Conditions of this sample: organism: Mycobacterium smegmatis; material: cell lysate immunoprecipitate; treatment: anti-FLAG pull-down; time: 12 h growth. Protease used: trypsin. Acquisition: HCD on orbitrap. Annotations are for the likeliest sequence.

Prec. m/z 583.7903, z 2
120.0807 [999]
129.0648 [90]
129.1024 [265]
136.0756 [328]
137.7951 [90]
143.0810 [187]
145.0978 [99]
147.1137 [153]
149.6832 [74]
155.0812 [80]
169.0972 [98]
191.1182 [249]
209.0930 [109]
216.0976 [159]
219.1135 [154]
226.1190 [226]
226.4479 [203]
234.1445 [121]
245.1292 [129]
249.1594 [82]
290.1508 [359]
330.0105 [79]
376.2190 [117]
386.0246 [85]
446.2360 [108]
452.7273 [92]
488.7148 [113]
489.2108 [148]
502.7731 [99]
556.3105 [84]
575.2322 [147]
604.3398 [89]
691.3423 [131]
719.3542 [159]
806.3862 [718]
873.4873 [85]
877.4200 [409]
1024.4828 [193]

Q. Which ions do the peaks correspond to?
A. 120.0807: immonium F, 129.1024: y1-H2O, 143.0810: b2, 147.1137: y1, 191.1182: int AF-CO, 219.1135: int AF, 234.1445: y2, 290.1508: b3, 376.2190: y4, 604.3398: y6, 719.3542: y7, 806.3862: y8, 877.4200: y9, 1024.4828: y10

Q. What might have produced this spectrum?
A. AAFASDLDAASK (0.99)

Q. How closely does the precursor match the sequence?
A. Using the theoretical m/z of 583.7880, one obtains an error of +3.9 ppm.

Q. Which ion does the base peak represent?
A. The annotation at m/z 120.0807 is immonium F, which stands for the immonium ion of phenylalanine.